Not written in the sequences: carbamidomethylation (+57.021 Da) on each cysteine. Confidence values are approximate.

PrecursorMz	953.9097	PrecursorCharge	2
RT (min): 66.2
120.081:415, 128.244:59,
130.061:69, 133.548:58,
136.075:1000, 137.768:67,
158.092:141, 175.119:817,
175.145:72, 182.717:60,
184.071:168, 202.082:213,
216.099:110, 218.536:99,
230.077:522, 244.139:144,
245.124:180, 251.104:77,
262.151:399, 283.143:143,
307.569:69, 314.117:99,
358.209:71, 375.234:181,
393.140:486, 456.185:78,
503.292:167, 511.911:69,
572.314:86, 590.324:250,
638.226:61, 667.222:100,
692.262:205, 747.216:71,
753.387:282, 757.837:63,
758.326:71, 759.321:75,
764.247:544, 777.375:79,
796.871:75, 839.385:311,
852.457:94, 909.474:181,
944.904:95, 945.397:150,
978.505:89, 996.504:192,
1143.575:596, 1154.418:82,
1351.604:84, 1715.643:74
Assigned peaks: imm(Y) 136.075; y1 175.119; y10 1143.575; b6 764.247; b2 230.077; b3 393.140; imm(F) 120.081; y2 262.151; y14++ 839.385; y6 753.387; y5 590.324; a2 202.082; y9 996.504; y8 909.474; y3 375.234; y2-NH3 245.124; y4 503.292; precursor-NH3++ 945.397; y2-H2O 244.139; y1-NH3 158.092; internal-SQ 216.099; precursor-H2O++ 944.904; y7 852.457; y9-H2O 978.505; y5-H2O 572.314; internal-YS 251.104; b6-NH3 747.216; y3-NH3 358.209
Matches:
* NDYFSDFSGVYSQISR, carrying a sodium ion in place of a proton (+21.982 Da) at an undetermined site | probable
Measured neutral mass: 1905.805 Da

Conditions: enzyme=trypsin. Run on Q Exactive HF.